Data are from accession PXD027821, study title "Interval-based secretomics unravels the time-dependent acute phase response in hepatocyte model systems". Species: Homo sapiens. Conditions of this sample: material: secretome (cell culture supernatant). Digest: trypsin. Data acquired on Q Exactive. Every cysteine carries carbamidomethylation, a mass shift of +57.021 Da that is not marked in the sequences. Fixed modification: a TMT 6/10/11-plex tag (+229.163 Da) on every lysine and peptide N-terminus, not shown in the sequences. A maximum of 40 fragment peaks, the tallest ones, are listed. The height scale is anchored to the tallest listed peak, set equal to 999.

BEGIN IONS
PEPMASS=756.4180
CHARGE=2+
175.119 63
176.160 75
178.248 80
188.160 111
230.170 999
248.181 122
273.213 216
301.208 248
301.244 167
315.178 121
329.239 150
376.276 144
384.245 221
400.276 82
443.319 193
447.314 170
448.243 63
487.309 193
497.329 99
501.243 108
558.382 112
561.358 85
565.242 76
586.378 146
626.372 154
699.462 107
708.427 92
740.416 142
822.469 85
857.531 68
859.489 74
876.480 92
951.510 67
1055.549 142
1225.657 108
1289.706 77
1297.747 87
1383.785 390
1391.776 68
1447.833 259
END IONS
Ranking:
* AM[+15.9949]IENFNAK (99%)
Calculated mass: 1510.8219 Da
Mass error: -0.3 ppm
Share of listed intensity explained: 46%
Explained peaks:
y1: 376.276
y2: 447.314
y3: 561.358
y4: 708.427
y5: 822.469
y6: 951.510
b1: 301.208
b2: 448.243
b2-CH4SO: 384.245
b3-CH4SO: 497.329
b4-CH4SO: 626.372
b5-CH4SO: 740.416
a1: 273.213
whole tag: 230.170